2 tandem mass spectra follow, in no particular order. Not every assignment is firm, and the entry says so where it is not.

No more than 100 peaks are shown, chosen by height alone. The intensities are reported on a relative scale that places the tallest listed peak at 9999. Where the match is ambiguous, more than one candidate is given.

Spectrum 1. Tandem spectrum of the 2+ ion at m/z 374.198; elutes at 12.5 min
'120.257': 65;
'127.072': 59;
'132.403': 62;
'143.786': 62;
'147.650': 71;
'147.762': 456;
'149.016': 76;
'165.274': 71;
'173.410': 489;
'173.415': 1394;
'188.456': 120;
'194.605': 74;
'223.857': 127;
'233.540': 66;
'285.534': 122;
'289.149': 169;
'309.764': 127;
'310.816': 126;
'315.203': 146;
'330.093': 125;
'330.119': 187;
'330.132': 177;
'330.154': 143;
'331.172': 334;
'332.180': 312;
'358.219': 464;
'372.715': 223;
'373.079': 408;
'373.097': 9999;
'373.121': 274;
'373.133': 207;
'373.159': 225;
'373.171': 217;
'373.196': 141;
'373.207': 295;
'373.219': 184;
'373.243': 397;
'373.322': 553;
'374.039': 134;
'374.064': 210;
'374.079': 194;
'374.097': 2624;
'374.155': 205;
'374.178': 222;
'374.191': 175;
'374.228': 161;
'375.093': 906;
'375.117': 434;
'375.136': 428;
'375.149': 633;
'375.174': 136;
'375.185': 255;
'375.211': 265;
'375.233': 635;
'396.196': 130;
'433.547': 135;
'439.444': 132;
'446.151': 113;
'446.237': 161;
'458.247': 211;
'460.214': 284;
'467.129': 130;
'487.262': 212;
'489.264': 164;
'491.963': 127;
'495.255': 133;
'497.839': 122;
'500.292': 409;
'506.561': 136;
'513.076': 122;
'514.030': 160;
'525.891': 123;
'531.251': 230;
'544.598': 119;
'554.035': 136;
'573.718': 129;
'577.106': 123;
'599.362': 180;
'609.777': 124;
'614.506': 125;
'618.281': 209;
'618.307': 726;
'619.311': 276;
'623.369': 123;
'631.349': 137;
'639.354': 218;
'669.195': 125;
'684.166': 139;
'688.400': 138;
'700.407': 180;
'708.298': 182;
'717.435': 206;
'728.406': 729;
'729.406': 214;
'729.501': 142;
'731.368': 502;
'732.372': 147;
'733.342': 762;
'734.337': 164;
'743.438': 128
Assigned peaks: 331.172 is z3, 332.180 is z3+H, 460.214 is z4, 489.264 is c5, 531.251 is z5, 618.281 is z6, 618.307 is c6, 619.311 is c6 iso1
Likeliest peptide: LSAEAEK
Certainty: very strong
Mods: none; Formula: C31H54N8O13

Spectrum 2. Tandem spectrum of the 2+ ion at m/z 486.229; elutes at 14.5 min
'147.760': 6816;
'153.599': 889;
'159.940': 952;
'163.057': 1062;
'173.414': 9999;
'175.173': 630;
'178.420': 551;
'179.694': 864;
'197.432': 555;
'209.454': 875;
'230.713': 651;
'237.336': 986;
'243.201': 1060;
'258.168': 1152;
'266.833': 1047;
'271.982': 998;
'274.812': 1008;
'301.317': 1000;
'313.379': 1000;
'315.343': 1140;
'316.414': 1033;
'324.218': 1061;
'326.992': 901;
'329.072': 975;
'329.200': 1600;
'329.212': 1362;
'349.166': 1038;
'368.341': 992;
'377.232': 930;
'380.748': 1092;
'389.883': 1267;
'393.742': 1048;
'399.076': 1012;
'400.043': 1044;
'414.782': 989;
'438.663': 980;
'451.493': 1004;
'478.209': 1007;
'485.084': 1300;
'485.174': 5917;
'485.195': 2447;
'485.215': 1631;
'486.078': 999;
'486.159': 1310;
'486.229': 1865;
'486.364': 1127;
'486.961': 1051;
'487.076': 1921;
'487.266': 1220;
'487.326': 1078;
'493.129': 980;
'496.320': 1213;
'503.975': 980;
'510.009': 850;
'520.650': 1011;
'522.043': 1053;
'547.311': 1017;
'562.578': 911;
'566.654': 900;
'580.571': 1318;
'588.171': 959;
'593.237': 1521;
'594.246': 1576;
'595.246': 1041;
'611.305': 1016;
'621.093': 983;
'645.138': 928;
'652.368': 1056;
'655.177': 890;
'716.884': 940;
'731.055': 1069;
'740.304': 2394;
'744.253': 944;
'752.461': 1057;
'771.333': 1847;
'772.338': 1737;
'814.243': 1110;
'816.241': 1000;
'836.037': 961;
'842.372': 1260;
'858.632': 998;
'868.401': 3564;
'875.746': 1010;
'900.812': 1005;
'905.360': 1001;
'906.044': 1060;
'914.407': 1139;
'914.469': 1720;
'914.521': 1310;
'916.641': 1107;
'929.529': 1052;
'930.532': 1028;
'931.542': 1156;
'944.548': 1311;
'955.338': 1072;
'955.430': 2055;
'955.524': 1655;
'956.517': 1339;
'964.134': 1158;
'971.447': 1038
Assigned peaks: 349.166 is z3, 486.229 is prec^2, 593.237 is z5, 594.246 is z5+H, 595.246 is z5+H iso1, 740.304 is z6, 771.333 is c6, 772.338 is c6 iso1, 842.372 is c7, 868.401 is z7, 971.447 is prec
Likeliest peptide: SKFEDM[Oxidation]AK
Certainty: weak
Close rivals: SKFDEM[Oxidation]AK, weak
More than one peptide fits the precursor and some of the fragments.

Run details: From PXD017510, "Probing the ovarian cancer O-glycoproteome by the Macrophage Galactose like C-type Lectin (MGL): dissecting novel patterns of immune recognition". The sample was obtained from Homo sapiens. The study probes the ovarian cancer O-glycoproteome for Tn-carrying glycopeptides that bind the dendritic cell lectin MGL, using lectin weak affinity chromatography with MGL or VVA on glycoengineered ovarian cancer cells (COSMC knockout SimpleCells) and tumor tissues. These runs are VVA-enriched glycopeptides from total cell lysate or secretome of two ovarian cancer cell lines. Cell lysate or neuraminidase-treated conditioned medium digested with trypsin, C18 cleanup, neuraminidase, VVA lectin weak affinity chromatography enrichment of Tn glycopeptides, StageTip desalting; nanoLC Orbitrap Fusion with top-5 HCD and ETD fragmentation. The peptides come from proteins digested with trypsin. Setup: Orbitrap Fusion, ETD.